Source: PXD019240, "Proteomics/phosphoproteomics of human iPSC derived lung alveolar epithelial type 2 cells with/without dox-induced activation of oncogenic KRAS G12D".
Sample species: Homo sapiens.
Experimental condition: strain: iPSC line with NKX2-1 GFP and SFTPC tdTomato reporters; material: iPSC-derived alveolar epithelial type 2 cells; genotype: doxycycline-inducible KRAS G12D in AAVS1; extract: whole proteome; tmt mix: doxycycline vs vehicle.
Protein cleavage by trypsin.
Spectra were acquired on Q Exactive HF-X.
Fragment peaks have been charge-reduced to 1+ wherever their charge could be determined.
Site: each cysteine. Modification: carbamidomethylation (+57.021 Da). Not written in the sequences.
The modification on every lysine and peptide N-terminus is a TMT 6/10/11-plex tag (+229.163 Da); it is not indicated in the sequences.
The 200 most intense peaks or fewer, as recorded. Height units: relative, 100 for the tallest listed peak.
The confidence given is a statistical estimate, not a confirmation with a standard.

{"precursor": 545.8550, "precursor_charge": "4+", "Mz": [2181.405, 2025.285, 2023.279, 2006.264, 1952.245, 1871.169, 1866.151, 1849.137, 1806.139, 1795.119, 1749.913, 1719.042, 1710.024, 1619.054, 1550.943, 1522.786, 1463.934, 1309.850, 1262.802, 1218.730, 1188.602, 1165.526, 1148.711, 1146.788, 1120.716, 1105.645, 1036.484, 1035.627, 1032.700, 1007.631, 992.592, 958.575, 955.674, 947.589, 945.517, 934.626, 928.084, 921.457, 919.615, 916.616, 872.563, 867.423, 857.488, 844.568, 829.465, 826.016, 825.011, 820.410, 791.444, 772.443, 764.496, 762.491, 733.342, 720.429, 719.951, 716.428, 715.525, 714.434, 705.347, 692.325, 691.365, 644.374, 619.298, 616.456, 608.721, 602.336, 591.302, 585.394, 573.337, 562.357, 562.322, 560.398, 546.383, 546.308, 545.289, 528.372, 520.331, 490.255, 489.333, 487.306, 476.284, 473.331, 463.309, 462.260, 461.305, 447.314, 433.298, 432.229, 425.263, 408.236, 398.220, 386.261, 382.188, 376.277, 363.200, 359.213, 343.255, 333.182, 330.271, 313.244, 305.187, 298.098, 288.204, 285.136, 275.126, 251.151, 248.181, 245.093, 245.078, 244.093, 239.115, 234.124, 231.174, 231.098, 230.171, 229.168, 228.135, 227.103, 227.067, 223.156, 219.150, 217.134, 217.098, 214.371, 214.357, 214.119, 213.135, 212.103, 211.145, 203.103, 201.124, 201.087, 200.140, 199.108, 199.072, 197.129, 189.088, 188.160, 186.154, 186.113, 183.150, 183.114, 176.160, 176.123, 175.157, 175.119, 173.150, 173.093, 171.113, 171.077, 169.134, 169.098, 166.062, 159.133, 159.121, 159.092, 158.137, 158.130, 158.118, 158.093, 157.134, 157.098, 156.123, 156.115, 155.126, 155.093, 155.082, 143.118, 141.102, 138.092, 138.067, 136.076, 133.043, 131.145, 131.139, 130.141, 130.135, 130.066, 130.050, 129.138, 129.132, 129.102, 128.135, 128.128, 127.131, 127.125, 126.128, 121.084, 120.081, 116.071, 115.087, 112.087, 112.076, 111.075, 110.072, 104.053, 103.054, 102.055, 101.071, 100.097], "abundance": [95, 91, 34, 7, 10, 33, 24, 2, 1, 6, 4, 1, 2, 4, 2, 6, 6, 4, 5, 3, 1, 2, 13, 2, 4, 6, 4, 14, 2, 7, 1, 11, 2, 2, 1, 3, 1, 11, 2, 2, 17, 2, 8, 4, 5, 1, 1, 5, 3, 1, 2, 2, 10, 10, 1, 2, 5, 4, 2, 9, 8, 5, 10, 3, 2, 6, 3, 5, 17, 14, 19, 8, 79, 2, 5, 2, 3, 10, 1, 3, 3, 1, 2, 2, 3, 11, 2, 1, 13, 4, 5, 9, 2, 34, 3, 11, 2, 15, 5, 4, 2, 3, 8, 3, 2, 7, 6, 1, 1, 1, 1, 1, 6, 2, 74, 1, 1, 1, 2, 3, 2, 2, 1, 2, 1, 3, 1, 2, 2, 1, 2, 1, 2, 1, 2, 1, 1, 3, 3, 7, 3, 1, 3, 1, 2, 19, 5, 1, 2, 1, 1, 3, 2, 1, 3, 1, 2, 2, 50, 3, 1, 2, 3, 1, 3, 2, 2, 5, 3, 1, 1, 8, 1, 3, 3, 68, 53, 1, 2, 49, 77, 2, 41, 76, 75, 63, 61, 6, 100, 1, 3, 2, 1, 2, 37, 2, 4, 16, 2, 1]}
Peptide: GKVEYLLKWK (0.90)
Molecular formula: C94[13C]16H178N18[15N]4O22
Error: +0.2 ppm
Share of listed intensity explained: 41%
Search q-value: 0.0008
From protein: Chromobox protein homolog 1 (CBX1, P83916)
Location: 34-43
Protein's organism: Homo sapiens
Observed mass: 2179.391 Da
Peak annotations: 129.132 [reporter ion], 128.128 [reporter ion], 127.131 [reporter ion], 230.171 [tag ion], 130.141 [reporter ion], 127.125 [reporter ion], 126.128 [reporter ion], 130.135 [reporter ion], 129.138 [reporter ion], 128.135 [reporter ion], 376.277 [y(1)], 872.563 [b(4)], 102.055 [imm. E], 1035.627 [b(5)], 562.357 [y(2)], 1148.711 [b(6)], 136.076 [imm. Y], 1007.631 [a(5)], 231.174 [tag ion 13C], 715.525 [a(3)], 1619.054 [b(8)], 844.568 [a(4)], 1120.716 [a(6)], 131.139 [reporter ion], 131.145 [reporter ion], 616.456 [a(2)], 1032.700 [y(4)], 919.615 [y(3)], 159.092 [imm. W]